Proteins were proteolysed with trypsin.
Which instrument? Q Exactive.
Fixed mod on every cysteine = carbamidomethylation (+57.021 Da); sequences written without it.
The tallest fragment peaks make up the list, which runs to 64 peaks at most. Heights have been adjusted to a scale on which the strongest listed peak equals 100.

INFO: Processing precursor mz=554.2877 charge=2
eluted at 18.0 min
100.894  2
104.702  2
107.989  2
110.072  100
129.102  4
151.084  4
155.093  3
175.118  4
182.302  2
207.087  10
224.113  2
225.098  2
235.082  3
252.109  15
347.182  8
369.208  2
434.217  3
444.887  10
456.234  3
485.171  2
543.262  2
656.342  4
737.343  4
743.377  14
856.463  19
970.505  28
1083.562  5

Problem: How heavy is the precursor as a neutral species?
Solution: That works out to 1106.561 Da: (m/z − 1.00728) × 2.

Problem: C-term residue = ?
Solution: R, that is, arginine.

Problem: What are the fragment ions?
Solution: 175.118 y1 +R, 456.234 y4 +HGS, 543.262 y5 +S, 656.342 y6 +L, 743.377 y7 +S, 856.463 y8 +L, 970.505 y9 +N, 252.109 b2 +HN, 235.082 b2-NH3, 347.182 b3-H2O, 434.217 b4-H2O, 224.113 a2, 207.087 internal-SH-H2O, 225.098 internal-SH, 110.072 H immonium

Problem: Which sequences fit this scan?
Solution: HNLSLSHGSR
Estimated probability: 99%
Other candidates: n/a

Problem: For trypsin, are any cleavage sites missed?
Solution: It has none.

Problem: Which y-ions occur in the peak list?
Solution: y1, y4, y5, y6, y7, y8 and y9.

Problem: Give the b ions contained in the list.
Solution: b2.